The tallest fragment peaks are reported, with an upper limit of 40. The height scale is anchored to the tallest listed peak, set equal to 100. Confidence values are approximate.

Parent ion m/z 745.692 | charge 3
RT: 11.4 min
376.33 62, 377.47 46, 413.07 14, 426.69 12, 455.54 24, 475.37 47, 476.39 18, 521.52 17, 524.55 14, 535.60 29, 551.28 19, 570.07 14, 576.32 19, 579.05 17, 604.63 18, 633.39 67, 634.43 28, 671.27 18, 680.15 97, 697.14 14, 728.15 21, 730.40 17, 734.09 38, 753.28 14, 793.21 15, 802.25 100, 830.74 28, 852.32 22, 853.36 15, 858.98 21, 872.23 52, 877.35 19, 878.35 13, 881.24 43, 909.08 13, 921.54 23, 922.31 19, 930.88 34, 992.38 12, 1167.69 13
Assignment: (+229.16)-SPHSDVGC(+57.02)SSDEDGTVK(+229.16)
ID confidence: 0.99
Also possible: n/a
Mods: a TMT 6/10/11-plex tag on the N-terminus, carbamidomethylation on C8 and a TMT 6/10/11-plex tag on K17; Chemical formula: C85[13C]8H149N23[15N]2O36S; Theoretical neutral mass: 2234.0527 Da; Bond coverage: 12 of 16; Protein: Inactive tyrosine-protein kinase transmembrane receptor ROR1 (ROR1, Q01973); Residues: 568-584; Species: Homo sapiens; Observed mass: 2234.054 Da; Order not shown by the fragments: S1-H3, S4-D5, E12-D13
Explained peaks:
m/z 376.33: y1
m/z 475.37: y2
m/z 576.32: y3
m/z 633.39: y4
m/z 877.35: y6
m/z 992.38: y7
m/z 551.28: b3
m/z 753.28: b5
m/z 852.32: b6
m/z 426.69: b6 2+
m/z 455.54: b7 2+
m/z 535.60: b8 2+
m/z 579.05: b9 2+
m/z 680.15: b11 2+
m/z 802.25: b13 2+
m/z 830.74: b14 2+
m/z 881.24: b15 2+
m/z 930.88: b16 2+
m/z 730.40: y5-H2O
m/z 921.54: b16-H2O 2+
m/z 476.39: y2 iso1
m/z 634.43: y4 iso1
m/z 853.36: b6 iso1
m/z 878.35: y6 iso1

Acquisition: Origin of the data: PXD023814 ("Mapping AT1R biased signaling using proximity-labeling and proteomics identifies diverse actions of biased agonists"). The sample material stems from Homo sapiens. Sample details: material: cells (streptavidin-enriched proximity-labeled proteins); genotype: doxycycline-inducible AT1R-APEX overexpression; extract: biotin-streptavidin enrichment; method: TMT multiplexed labeling, Orbitrap. Proteolytic enzyme: trypsin. Spectra were acquired by CID fragmentation. Low-resolution MS/MS; allow 0.5 m/z on fragment masses.